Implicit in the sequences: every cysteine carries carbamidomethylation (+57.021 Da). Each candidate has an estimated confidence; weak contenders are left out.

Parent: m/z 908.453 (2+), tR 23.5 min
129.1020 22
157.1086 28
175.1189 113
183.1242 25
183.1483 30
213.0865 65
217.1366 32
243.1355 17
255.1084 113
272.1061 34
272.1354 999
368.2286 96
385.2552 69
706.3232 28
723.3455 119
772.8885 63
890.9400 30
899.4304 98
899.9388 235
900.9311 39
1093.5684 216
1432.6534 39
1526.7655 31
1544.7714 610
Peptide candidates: {"RDPPAADSTSSQAFPLR": "90%"}
Modified residues: none
Monoisotopic mass: 1814.8911 Da
Explained intensity: 88%
Bond coverage: 4 of 16
Protein match: Gag protein (Q6YIY0)
Species: Mus musculus
Order taken from the database: R1-D2, P3-D7, S8-F14, P15-L16
Peak annotations: y1-H2O 157.11, y1 175.12, int DP 213.09, b2-NH3 255.11, b2 272.14, y3-NH3 368.23, y3 385.26, b7 723.35, y15++ 772.89, precursor-NH3++ 899.94, y10 1093.57, y15-H2O 1526.77, y15 1544.77

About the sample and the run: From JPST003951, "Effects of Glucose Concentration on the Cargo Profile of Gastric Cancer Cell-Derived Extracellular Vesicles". The origin of the sample is Mus musculus. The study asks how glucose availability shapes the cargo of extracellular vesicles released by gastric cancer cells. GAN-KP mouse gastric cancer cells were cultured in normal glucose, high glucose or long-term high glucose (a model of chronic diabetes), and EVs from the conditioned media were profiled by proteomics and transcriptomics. Sample details: strain: GAN-KP gastric cancer cells; material: extracellular vesicles from conditioned medium. The digestion used trypsin. Spectra were acquired on Q Exactive.